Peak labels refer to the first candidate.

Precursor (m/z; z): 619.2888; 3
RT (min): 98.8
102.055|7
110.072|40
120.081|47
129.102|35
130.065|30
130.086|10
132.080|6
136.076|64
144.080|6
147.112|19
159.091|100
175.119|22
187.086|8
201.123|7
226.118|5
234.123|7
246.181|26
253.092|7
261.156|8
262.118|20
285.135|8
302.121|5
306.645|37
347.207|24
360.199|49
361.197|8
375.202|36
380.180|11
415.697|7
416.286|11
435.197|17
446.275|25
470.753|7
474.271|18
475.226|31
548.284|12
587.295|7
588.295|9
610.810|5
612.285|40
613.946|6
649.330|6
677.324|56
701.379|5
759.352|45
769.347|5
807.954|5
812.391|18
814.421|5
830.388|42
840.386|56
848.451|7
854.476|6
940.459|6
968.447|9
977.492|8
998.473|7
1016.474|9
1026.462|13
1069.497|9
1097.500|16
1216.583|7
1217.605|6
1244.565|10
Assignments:
- 159.091: Imm-W
- 136.076: Imm-Y
- 677.324: b5
- 840.386: b6
- 360.199: y3
- 120.081: Imm-F
- 759.352: y6
- 830.388: y7
- 612.285: y5
- 110.072: Imm-H
- 306.645: y5^2+
- 475.226: y4
- 175.119: y1
- 812.391: a6
- 435.197: b3
- 1097.500: b8
- 1026.462: b7
- 548.284: b4
- 380.180: y6^2+
- 1244.565: b9
- 1016.474: y8
- 285.135: internal FH
- 1216.583: a9
- 998.473: a7
- 415.697: y7^2+
- 253.092: internal HD
- 102.055: Imm-E
- 649.330: a5
Proposed sequence: RYDLEYWAFHDGQR
Chance of being right: 99%
Other possibilities: none in contention
Mods: none | Calculated monoisotopic mass: 1854.8438 Da | Explained intensity: 65% | Cleavages seen: 10 of 13 | From protein: Tripartite motif-containing protein 14 (Trim14, Q8BVW3) | Protein's organism: Mus musculus | Stretches of unproven order: R1-D3, G12-Q13

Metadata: Source species: Mus musculus. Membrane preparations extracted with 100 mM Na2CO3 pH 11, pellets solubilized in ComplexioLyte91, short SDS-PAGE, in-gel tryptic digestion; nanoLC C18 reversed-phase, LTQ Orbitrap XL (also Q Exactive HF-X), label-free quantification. Conditions of this sample: genotype: wild type; material: spleen; extract: integral membrane fraction (carbonate-extracted); time: adult. Cleavage enzyme: trypsin.